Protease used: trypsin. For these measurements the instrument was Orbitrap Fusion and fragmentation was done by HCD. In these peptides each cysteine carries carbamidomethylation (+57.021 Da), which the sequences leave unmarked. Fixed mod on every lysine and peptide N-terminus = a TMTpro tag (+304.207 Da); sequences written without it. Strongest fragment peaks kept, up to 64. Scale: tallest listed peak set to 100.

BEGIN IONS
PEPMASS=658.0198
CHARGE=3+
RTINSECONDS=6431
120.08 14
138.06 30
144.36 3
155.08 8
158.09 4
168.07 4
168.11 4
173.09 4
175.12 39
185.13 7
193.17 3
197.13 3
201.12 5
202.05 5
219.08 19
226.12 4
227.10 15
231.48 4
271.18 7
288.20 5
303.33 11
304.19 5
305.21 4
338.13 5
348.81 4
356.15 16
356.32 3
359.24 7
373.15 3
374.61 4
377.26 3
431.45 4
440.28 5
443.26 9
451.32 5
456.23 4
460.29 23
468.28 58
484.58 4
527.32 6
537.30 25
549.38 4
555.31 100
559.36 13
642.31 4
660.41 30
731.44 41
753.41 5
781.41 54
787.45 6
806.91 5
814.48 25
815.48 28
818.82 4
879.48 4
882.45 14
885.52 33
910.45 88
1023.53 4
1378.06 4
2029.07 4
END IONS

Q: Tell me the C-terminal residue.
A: That is arginine (R).

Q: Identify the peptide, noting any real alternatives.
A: YSPEEIAM(+15.99)ATVTALR
Estimated confidence: 99%

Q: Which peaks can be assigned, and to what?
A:
175.12: y1 +R
288.20: y2 +L
359.24: y3 +A
460.29: y4 +T
559.36: y5 +V
660.41: y6 +T
731.44: y7 +A
468.28: b1 +Y
555.31: b2 +S
781.41: b4 +PE
910.45: b5 +E
1023.53: b6 +I
158.09: y1-17
271.18: y2-17
443.26: y4-17
814.48: y8-64
885.52: y9-64
537.30: b2-18
440.28: a1
527.32: a2
753.41: a4
882.45: a5
155.08: internal-AT-18
173.09: internal-AT
185.13: internal-IA
201.12: internal-TV
219.08: internal-AM(+15.99)
227.10: internal-PE
338.13: internal-PEE-18
356.15: internal-PEE
305.21: whole tag